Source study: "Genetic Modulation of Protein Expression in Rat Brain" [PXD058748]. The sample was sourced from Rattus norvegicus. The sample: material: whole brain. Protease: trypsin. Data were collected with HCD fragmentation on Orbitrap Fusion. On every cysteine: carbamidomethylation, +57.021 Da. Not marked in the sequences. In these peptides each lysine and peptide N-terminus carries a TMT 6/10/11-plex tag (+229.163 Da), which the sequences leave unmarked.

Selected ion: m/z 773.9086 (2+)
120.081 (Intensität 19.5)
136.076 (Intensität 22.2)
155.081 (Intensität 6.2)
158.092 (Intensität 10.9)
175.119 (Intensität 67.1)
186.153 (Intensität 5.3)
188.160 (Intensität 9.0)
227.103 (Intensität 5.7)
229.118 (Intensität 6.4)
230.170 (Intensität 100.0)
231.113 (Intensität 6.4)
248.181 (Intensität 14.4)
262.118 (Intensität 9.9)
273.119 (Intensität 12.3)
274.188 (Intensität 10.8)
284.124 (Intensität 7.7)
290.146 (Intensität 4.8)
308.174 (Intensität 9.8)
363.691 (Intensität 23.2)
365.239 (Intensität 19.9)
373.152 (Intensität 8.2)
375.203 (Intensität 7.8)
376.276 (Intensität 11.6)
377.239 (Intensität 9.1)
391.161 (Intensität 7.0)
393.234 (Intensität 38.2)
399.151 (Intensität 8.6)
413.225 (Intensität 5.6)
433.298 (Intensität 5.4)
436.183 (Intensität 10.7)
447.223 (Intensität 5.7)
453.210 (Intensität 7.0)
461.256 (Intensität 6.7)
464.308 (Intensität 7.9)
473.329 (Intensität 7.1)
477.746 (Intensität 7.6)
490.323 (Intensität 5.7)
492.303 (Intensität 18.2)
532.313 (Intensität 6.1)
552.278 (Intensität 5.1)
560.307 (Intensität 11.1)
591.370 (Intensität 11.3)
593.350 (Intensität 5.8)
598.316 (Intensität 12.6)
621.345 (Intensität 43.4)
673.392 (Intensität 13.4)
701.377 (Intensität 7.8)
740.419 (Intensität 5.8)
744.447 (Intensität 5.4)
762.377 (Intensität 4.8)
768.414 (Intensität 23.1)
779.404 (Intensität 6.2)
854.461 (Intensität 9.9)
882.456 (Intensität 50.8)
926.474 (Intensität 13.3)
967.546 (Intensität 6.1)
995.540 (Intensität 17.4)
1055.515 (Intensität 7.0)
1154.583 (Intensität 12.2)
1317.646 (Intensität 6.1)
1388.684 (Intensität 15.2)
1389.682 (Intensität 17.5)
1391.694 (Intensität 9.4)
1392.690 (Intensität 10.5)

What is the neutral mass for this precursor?
First m/z − 1.00728, then × 2: 1545.803 Da.

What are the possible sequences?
{"YVEFNLVYDR": "99%"}

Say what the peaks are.
* 120.081 = imm(F)
* 136.076 = imm(Y)
* 158.092 = y1-NH3
* 175.119 = y1
* 229.118 = int. VE
* 230.170 = intact tag
* 262.118 = int. FN
* 273.119 = y2-NH3
* 290.146 = y2
* 365.239 = a1
* 373.152 = int. EFN-H2O
* 375.203 = int. FNL
* 391.161 = int. EFN
* 393.234 = b1
* 436.183 = y3-NH3
* 453.210 = y3
* 464.308 = a2
* 492.303 = b2
* 552.278 = y4
* 593.350 = a3
* 621.345 = b3
* 740.419 = a4
* 762.377 = y6-NH3
* 768.414 = b4
* 779.404 = y6
* 854.461 = a5
* 882.456 = b5
* 926.474 = y7
* 967.546 = a6
* 995.540 = b6
* 1055.515 = y8
* 1154.583 = y9

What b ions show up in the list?
b1, b2, b3, b4, b5 and b6.

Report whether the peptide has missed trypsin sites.
It has none.

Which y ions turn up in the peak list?
y1, y2, y3, y4, y6, y7, y8 and y9.

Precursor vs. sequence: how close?
With a calculated m/z of 773.9088, the error comes to -0.3 ppm.